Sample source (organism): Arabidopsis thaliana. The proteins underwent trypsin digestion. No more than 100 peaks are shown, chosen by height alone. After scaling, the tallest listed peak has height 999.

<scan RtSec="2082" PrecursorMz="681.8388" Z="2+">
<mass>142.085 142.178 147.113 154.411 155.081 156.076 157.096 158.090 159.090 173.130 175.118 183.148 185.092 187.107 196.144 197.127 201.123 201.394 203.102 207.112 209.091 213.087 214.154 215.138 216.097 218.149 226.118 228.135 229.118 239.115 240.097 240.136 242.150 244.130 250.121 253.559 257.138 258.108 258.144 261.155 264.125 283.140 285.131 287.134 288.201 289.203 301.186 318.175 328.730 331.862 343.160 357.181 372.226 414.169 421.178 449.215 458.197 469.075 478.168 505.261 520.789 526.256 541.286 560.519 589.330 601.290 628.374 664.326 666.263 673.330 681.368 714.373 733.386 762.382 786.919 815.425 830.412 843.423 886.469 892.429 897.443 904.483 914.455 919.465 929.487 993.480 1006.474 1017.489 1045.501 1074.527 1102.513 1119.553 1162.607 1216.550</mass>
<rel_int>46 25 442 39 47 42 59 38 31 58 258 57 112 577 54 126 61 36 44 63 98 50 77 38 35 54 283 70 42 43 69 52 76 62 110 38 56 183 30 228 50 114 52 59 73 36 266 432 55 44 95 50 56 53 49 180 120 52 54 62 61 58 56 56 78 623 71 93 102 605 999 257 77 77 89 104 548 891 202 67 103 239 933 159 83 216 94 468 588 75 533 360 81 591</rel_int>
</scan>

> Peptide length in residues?
12 residues.

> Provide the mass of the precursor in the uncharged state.
That works out to 1361.663 Da: (m/z − 1.00728) × 2.

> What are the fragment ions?
914.455: b8; 843.423: b7; 601.290: b5; 673.330: prec-NH3 2+; 1216.550: b11; 1045.501: b9; 1102.513: b10; 147.113: y1; 318.175: y3; 714.373: b6; 261.155: y2; 449.215: y4; 815.425: a7; 897.443: b8-NH3; 762.382: y7; 1074.527: a10; 244.130: y2-NH3; 201.123: internal DL-CO; 229.118: internal DL

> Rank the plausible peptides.
RLESDLEAMGNK
Match confidence: confident, 99%